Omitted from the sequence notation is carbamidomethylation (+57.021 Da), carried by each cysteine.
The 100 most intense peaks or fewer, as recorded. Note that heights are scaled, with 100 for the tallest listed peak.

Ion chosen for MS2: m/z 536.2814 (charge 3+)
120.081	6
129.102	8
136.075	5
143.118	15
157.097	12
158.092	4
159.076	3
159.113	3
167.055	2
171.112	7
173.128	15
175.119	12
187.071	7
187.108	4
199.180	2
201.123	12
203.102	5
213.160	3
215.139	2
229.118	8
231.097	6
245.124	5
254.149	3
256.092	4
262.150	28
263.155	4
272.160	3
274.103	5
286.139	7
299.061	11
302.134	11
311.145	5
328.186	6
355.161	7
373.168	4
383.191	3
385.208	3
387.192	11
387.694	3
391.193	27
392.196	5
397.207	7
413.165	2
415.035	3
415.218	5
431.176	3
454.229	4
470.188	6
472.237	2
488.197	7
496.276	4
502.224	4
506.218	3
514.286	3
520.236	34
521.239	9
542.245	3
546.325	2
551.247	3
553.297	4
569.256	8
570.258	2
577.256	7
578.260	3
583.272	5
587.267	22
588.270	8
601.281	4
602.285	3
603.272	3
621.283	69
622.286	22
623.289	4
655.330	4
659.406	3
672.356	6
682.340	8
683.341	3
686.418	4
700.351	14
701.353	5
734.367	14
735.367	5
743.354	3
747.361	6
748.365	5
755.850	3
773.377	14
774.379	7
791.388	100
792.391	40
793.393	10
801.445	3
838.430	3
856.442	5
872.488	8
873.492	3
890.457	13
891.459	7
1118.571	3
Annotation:
187.108  y3++
229.118  b2
328.186  b3
415.218  b4
514.286  b5
129.102  y1-H2O
397.207  b4-H2O
496.276  b5-H2O
201.123  a2
136.075  imm Y
Proposed peptide: IN[+0.9840]VSVSDIYEIEPK, 0.45 or other, 0.55
Precursor neutral mass: 1605.822 Da

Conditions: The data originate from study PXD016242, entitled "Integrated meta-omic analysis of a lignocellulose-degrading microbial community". Sample conditions: organism: SEM1b microbial consortium (Ruminiclostridium thermocellum, Coprothermobacter proteolyticus, Methanothermobacter thermautotrophicus and others); material: cells from culture; medium: spruce cellulose medium; time: 13 h. Digestion: trypsin. Fragmentation was carried out by HCD, with Q Exactive as the instrument.